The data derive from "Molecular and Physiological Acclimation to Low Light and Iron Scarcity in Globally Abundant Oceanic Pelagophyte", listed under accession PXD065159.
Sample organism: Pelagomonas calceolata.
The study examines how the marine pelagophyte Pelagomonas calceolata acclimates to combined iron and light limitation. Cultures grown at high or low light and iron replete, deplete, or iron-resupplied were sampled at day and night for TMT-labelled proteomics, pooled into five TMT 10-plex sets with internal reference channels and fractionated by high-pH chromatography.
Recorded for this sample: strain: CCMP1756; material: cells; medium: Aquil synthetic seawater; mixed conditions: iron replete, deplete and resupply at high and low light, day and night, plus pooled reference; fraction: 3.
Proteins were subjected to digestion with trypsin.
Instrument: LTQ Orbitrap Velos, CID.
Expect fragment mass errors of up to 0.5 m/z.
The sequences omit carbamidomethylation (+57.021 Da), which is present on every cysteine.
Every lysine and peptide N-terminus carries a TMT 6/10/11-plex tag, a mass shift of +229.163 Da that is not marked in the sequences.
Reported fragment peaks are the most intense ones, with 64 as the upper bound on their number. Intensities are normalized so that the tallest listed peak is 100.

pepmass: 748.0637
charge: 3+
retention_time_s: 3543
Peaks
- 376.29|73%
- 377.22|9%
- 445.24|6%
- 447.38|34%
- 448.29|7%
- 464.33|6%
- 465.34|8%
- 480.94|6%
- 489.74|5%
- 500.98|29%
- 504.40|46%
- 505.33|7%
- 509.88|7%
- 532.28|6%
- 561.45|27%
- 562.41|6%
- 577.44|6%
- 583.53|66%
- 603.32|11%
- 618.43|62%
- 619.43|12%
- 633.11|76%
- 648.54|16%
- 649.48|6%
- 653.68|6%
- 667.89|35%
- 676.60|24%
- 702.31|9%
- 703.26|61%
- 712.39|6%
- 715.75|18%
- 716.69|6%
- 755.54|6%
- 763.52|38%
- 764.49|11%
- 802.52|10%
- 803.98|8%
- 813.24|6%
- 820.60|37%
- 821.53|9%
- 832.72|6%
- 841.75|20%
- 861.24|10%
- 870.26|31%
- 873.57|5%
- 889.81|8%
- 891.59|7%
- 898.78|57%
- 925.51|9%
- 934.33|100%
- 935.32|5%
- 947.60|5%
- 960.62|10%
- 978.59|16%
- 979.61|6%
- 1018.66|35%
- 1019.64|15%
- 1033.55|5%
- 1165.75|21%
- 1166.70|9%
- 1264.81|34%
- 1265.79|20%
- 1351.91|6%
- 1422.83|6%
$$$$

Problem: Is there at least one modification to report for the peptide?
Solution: No.

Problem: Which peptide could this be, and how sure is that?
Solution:
1) AYLADPSAFVSASDGGGAK [confident, 99%]

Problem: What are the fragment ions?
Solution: 376.29 y1, 377.22 y1+i, 447.38 y2, 448.29 y2+i, 464.33 b2, 480.94 y9-H2O^2, 489.74 y9^2, 504.40 y3, 505.33 y3+i, 509.88 b8^2, 561.45 y4, 562.41 y4+i, 577.44 b3, 583.53 b9^2, 618.43 y5, 619.43 y5+i, 633.11 b10^2, 648.54 y12^2 or b4, 676.60 b11^2, 755.54 b13^2, 763.52 b5, 764.49 b5+i, 802.52 y7-H2O, 803.98 b14-H2O^2, 813.24 b14^2, 820.60 y7, 821.53 y7+i, 841.75 b15^2, 861.24 b16-H2O^2, 870.26 b16^2, 873.57 y8-H2O, 891.59 y8, 898.78 b17^2, 934.33 b18^2, 947.60 b7, 960.62 y9-H2O, 978.59 y9, 979.61 y9+i, 1018.66 b8, 1019.64 b8+i, 1165.75 b9, 1166.70 b9+i, 1264.81 b10, 1265.79 b10+i, 1351.91 b11, 1422.83 b12

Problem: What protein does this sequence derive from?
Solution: Large ribosomal subunit protein uL10-like insertion domain-containing protein (PCAL00307_LOCUS18985, A0A7S4ECC4), residues 276 to 294; it is shared, with other genes numbering 1.

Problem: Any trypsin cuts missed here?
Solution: Zero missed sites.

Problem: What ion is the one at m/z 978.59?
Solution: The signal at m/z 978.59 corresponds to y9, namely the last 9 residues (SASDGGGAK), charge 1+.

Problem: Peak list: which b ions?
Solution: b2, b3, b5, b7, b8, b9, b10, b11, b12, b13, b14, b15, b16, b17 and b18.